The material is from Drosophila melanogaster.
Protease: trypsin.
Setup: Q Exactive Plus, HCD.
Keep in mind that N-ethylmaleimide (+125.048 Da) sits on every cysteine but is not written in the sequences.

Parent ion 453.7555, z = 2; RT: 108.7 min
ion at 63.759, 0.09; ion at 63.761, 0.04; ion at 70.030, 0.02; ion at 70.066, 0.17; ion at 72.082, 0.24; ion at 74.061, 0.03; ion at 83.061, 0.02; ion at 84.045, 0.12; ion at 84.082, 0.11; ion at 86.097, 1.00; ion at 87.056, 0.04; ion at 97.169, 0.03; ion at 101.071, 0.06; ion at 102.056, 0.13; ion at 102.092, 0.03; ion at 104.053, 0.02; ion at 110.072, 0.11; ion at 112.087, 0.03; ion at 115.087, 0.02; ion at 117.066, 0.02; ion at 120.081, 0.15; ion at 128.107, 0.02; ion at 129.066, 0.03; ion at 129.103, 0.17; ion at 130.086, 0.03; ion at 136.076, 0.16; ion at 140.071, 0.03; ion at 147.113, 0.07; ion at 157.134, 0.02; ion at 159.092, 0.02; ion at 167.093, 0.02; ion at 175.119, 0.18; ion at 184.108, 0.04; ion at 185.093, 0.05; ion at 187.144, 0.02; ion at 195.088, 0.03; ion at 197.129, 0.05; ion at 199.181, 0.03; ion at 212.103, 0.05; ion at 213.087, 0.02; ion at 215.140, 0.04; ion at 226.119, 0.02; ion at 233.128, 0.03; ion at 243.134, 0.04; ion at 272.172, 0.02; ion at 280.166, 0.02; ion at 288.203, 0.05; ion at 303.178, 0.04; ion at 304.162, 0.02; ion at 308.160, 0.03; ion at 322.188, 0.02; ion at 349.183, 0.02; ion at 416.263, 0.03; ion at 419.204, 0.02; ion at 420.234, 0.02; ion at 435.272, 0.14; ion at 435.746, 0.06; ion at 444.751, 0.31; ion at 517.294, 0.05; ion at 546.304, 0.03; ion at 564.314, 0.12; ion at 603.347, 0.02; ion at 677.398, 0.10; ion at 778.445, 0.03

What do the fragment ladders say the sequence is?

The precursor, m/z 453.7555 with charge state 2+, has neutral mass 905.496 Da.

In the y series, reading runs from the C-terminus and begins at water plus a proton (19.018):
y1 175.119: +156.101 = R
y2 288.203: +113.084 = L/I
y3 435.272: +147.069 = F
y4 564.314: +129.042 = E
y5 677.398: +113.084 = L/I
y6 778.445: +101.047 = T
The whole peptide (MH+) lies 128.06 above the last y ion, matching Q

The matched peptide is QTLEFIR, calculated mass 905.497 Da. The mass differences alone cannot distinguish L from I.

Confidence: 0.99
Peak identities:
imm(T): 74.061
imm(E-H2O): 84.045
imm(L/I): 86.097
a1: 101.071
imm(E): 102.056
imm(R-NH3): 112.087
imm(F): 120.081
y1: 175.119
internal TL-CO: 187.144
internal TL-H2O: 197.129
b2-H2O: 212.103
b2-NH3: 213.087
internal TL: 215.140
internal LE: 243.134
y2: 288.203
y3: 435.272
p-H2O^2+: 444.751
y4-H2O: 546.304
y4: 564.314
y5: 677.398
y6: 778.445